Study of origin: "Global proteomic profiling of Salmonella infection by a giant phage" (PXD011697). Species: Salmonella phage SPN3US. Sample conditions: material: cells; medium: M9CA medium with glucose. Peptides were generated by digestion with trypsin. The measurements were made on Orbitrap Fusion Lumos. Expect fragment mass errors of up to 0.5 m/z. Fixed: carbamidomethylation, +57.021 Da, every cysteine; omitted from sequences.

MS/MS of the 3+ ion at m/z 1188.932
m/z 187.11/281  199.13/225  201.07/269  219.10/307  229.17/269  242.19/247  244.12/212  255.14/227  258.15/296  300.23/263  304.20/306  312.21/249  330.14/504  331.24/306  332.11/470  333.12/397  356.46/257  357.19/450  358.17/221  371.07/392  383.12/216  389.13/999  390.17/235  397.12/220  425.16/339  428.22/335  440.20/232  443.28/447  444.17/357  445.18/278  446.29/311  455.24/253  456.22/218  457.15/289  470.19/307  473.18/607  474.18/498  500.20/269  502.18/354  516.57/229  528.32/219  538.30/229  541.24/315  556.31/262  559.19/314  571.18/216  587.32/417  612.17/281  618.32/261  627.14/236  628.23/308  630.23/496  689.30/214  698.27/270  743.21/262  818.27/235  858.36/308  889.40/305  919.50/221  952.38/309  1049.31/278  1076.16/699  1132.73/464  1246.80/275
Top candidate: ADSDIGALDLTLDIGNAAFSTVFSRPVTENPTQK via the M+1 peak
Confidence in the match: 40%
Also possible: ADSDIGALDLTLDIGN[+0.9840]AAFSTVFSRPVTENPTQK, probability 25%; anything else, probability 35%
Either deamidation, or the instrument picked a heavier isotope.
Measured neutral mass: 3563.774 Da (M+1 peak)
Fragment ions for the first candidate:
187.11: b2
258.15: y2-NH3
371.07: b4-H2O
389.13: b4
390.17: b4 M+1
455.24: y4-H2O
473.18: y4
502.18: b5
541.24: b6-H2O
559.19: b6
587.32: y5
612.17: b7-H2O
630.23: b7
698.27: y6-H2O
743.21: b8
858.36: b9
919.50: y16++
1076.16: y20++
1132.73: y21++
1246.80: y23++